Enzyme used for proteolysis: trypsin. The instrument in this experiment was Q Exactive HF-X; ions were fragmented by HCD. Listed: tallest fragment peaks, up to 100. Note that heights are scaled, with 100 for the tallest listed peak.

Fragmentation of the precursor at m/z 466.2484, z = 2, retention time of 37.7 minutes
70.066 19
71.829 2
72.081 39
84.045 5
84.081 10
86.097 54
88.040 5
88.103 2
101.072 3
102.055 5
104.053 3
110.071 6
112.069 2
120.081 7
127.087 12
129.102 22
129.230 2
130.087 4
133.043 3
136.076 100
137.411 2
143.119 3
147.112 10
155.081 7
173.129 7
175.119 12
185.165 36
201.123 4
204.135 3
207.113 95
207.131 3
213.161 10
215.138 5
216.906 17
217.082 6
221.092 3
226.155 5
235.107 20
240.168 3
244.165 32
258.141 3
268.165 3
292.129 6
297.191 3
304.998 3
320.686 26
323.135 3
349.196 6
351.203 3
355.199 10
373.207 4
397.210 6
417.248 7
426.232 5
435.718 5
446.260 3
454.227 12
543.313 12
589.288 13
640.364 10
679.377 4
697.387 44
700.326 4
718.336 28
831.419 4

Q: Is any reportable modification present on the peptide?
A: No, nothing to report.

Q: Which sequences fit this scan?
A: AYGPGLEPK
Probability: 99%
Alternatives: none in contention

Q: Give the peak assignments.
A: {"70.066": "imm P", "84.045": "imm E-H2O", "84.081": "imm K-NH3", "86.097": "imm L/I", "102.055": "imm E", "127.087": "internal GP-CO", "129.102": "y1-H2O", "130.087": "y1-NH3", "136.076": "imm Y", "147.112": "y1", "155.081": "internal GP", "207.113": "a2", "221.092": "internal YG", "226.155": "y2-H2O", "235.107": "b2", "244.165": "y2", "268.165": "internal PGL", "292.129": "b3", "320.686": "y6++", "349.196": "y7++", "355.199": "y3-H2O", "373.207": "y3", "397.210": "internal PGLE", "543.313": "y5", "640.364": "y6", "679.377": "y7-H2O", "697.387": "y7"}

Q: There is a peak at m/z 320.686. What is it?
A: The identity of the m/z 320.686 peak is y6++: the last 6 residues (PGLEPK), charge 2+.

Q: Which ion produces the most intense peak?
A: m/z 136.076 is labelled imm Y, which refers to the immonium ion of tyrosine.

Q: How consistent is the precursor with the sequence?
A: The calculated value is m/z 466.2478, and the resulting error is +1.2 ppm.

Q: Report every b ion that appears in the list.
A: b2 and b3.